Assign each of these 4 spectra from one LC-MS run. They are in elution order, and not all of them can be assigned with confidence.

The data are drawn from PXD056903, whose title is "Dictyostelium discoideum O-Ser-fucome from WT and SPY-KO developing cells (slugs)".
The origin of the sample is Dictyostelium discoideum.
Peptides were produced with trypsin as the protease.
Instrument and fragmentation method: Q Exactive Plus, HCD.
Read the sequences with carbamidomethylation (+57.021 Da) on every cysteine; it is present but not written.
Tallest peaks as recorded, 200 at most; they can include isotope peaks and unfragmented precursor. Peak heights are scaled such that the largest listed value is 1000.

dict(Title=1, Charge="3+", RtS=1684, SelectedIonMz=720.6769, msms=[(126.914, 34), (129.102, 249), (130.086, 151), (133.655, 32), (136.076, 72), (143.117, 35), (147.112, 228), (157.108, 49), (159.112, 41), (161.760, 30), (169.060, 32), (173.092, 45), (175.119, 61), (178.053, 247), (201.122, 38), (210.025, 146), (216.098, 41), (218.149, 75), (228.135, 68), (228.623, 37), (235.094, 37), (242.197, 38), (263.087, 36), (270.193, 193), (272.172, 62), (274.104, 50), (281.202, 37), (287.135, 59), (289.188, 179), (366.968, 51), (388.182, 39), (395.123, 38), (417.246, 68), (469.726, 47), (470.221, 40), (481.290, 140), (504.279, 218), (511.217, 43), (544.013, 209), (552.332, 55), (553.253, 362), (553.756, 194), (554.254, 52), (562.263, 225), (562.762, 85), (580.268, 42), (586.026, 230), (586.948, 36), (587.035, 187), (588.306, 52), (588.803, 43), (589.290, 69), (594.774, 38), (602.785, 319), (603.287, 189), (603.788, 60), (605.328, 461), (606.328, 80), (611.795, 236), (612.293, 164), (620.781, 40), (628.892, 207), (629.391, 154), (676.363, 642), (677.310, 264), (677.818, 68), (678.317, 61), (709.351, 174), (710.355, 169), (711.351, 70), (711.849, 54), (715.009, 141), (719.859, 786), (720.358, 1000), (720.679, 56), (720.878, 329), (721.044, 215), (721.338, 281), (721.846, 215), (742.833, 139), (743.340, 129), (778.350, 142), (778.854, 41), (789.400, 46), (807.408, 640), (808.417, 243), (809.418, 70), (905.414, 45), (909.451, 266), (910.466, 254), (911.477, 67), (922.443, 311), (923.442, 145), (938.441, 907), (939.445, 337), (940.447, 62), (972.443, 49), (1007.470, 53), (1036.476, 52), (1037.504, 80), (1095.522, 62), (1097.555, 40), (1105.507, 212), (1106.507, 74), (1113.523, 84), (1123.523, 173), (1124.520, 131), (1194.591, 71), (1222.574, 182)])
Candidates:
#1 RLPNADGTD(-h2o)NSVMMATSQAAK (60%)
#2 RLPNAD(-h2o)GTDNSVMMATSQAAK (25%)
Labelled peaks (best match): 938.44 (y9); 676.36 (y7); 807.41 (y8); 605.33 (y6); 553.25 (b11-H2O(2+)); 939.45 (y9 iso1); 602.79 (b12-H2O(2+)); 922.44 (b9); 677.31 (b13(2+)); 129.10 (y1-H2O); 808.42 (y8 iso1); 611.80 (b12(2+)); 147.11 (y1); 562.26 (b11(2+)); 504.28 (y5); 1105.51 (b11-H2O); 553.76 (b11-H2O(2+) iso1); 270.19 (b2); 603.29 (b12-H2O(2+) iso1); 1222.57 (b12); 289.19 (y3); 1123.52 (b11); 612.29 (b12(2+) iso1); 130.09 (y1-NH3); 923.44 (b9 iso1); 778.35 (b15(2+)); 715.01 (precursor-NH3(3+)); 481.29 (b4); 742.83 (b14(2+)); 1124.52 (b11 iso1); 743.34 (b14(2+) iso1); 562.76 (b11(2+) iso1); 606.33 (y6 iso1); 1037.50 (y10); 218.15 (y2); 1106.51 (b11-H2O iso1); 1194.59 (a12); 809.42 (y8 iso2); 417.25 (y4); 940.45 (y9 iso2); 1095.52 (a11); 175.12 (b3-H2O(2+)); 603.79 (b12-H2O(2+) iso2); 287.14 (internal SQA); 720.68 (precursor(3+)); 552.33 (b5); 1007.47 (b20(2+)); 1036.48 (b10); 588.31 (y6-NH3); 554.25 (b11-H2O(2+) iso2); 274.10 (internal DGT); 469.73 (y9(2+)); 789.40 (y8-H2O); 905.41 (b9-NH3); 173.09 (internal AT); 216.10 (internal SQ); 778.85 (b15(2+) iso1); 388.18 (internal ATSQ); 242.20 (a2); 201.12 (y2-NH3); 235.09 (internal MM-CO); 263.09 (internal MM)

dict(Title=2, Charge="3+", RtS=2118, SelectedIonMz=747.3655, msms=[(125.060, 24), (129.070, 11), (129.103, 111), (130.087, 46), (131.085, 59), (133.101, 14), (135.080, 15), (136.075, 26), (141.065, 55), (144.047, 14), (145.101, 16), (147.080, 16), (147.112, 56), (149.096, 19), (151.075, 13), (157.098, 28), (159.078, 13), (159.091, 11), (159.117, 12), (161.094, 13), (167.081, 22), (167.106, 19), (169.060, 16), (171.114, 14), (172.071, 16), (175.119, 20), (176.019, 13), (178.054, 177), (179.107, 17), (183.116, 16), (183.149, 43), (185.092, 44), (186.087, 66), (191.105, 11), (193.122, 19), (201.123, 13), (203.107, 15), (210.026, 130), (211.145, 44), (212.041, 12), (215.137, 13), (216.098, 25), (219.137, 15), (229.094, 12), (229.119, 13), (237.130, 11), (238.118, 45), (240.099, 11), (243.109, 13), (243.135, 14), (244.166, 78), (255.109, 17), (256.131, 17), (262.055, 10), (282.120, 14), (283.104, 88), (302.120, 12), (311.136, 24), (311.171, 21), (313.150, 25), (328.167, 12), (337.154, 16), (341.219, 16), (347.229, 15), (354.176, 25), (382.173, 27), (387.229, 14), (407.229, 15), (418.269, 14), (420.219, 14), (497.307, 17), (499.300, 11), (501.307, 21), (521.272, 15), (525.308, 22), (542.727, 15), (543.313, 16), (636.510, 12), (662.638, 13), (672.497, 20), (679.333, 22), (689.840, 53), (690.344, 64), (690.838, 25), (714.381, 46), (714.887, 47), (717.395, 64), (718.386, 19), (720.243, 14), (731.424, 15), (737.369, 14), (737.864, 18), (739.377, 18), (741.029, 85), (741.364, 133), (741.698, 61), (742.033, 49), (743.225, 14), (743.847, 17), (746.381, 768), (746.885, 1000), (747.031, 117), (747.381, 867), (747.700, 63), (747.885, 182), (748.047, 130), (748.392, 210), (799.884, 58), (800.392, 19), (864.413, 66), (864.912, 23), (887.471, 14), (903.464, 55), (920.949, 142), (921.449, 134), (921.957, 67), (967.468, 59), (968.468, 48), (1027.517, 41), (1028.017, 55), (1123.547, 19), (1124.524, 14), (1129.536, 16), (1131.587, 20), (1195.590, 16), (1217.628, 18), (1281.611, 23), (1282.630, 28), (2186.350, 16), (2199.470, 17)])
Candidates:
#1 ANGGVLELEQVHCDPVNYPK isolated at M+1 (99%)
Labelled peaks: 920.95 (y15(2+)); 921.45 (y15(2+) iso1); 741.36 (precursor-NH3(3+)); 747.03 (precursor(3+)); 129.10 (y1-H2O); 283.10 (b4-NH3); 741.03 (precursor-H2O(3+)); 244.17 (y2); 921.96 (y15(2+) iso2); 186.09 (b2); 864.41 (y14(2+)); 717.40 (y6); 741.70 (precursor-NH3(3+) iso1); 799.88 (y13(2+)); 147.11 (y1); 742.03 (precursor-NH3(3+) iso2); 130.09 (y1-NH3); 382.17 (b5-NH3); 136.08 (imm. Y); 864.91 (y14(2+) iso1); 311.17 (internal PVN); 800.39 (y13(2+) iso1); 169.06 (b2-NH3); 407.23 (y3); 521.27 (y4); 282.12 (b4-H2O); 243.11 (b3); 229.09 (internal NGG)

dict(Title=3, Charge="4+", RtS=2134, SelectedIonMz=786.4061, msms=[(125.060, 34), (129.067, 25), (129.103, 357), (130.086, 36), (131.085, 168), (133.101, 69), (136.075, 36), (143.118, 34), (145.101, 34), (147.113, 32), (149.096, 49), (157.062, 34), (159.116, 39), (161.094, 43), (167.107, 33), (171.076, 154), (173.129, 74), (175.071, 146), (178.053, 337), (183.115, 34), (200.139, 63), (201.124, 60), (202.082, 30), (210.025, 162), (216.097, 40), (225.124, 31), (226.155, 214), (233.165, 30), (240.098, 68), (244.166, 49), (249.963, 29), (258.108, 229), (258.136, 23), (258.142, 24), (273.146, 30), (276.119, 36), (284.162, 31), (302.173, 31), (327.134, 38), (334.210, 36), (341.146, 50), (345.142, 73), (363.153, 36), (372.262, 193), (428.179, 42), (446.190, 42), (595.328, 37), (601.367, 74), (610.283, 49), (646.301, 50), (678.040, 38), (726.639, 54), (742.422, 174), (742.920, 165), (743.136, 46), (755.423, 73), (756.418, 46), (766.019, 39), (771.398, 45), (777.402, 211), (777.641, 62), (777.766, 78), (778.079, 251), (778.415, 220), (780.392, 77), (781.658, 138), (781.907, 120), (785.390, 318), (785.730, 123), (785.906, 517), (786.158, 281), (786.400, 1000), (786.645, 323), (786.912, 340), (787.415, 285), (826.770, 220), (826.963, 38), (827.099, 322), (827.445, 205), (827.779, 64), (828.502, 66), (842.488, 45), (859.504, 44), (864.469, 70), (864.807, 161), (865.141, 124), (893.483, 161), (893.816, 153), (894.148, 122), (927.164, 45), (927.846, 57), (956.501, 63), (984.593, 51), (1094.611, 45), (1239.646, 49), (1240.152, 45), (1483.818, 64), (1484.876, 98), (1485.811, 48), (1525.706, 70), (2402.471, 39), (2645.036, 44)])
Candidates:
#1 SSTSTSLFGSSNTTTAKPPASFGVNLSAAPKK isolated at M+1 (85%)
Labelled peaks: 129.10 (y1-H2O); 827.10 (y25(3+) iso1); 786.16 (precursor(4+)); 258.11 (b3-H2O); 826.77 (y25(3+)); 372.26 (y3); 742.42 (y15(2+)); 742.92 (y15(2+) iso1); 864.81 (y26(3+) iso1); 893.48 (y27(3+)); 893.82 (y27(3+) iso1); 175.07 (b2); 781.66 (precursor-H2O(4+)); 865.14 (y26(3+) iso2); 894.15 (y27(3+) iso2); 781.91 (precursor-NH3(4+)); 777.77 (y24(3+)); 601.37 (y6); 345.14 (b4-H2O); 864.47 (y26(3+)); 828.50 (y8); 1483.82 (y15); 201.12 (y6(3+)); 984.59 (y10); 646.30 (b7-H2O); 1239.65 (y25(2+)); 927.16 (y28(3+)); 1240.15 (y25(2+) iso1); 446.19 (b5-H2O); 276.12 (b3); 363.15 (b4); 130.09 (y1-NH3); 157.06 (b2-H2O); 147.11 (y1); 284.16 (internal TSL-H2O); 302.17 (internal TSL)

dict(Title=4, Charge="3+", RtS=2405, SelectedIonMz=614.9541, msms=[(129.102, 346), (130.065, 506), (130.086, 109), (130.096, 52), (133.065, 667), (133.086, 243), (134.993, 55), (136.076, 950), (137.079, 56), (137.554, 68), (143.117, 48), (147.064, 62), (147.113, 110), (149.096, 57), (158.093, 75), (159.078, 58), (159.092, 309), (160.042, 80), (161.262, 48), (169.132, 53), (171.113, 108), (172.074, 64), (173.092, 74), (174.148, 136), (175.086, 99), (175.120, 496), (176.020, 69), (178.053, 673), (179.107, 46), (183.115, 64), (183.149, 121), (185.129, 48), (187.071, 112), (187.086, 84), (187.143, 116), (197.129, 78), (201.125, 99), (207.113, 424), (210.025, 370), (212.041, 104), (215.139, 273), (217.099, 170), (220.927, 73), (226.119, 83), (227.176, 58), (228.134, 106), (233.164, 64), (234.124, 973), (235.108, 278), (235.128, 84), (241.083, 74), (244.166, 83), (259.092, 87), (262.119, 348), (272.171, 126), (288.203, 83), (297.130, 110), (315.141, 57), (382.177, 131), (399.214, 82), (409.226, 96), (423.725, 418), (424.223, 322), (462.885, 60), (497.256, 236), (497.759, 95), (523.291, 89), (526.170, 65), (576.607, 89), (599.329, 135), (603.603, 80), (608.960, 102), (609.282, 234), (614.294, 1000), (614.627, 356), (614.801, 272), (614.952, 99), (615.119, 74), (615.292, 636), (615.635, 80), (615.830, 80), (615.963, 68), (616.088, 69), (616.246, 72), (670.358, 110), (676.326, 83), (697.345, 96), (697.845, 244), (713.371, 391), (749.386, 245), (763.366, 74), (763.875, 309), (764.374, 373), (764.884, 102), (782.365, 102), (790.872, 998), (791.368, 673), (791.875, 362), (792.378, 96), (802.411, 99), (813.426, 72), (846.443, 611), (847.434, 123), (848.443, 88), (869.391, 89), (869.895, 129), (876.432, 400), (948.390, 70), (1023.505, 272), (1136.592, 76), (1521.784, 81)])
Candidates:
#1 NFGEEELFYNSLSHR isolated at M+1 (99%)
Labelled peaks: 790.87 (y13(2+)); 234.12 (a2); 136.08 (imm. Y); 791.37 (y13(2+) iso1); 175.12 (y1); 876.43 (y7); 713.37 (y6); 791.88 (y13(2+) iso2); 614.63 (precursor(3+)); 262.12 (b2); 424.22 (internal LFY); 1023.51 (y8); 697.85 (y11(2+)); 599.33 (y5); 782.37 (y13-NH3(2+)); 792.38 (y13(2+) iso3); 576.61 (y14(3+)); 235.13 (a2 iso1); 399.21 (y3); 1136.59 (y9); 158.09 (y1-NH3); 137.08 (imm. Y iso1)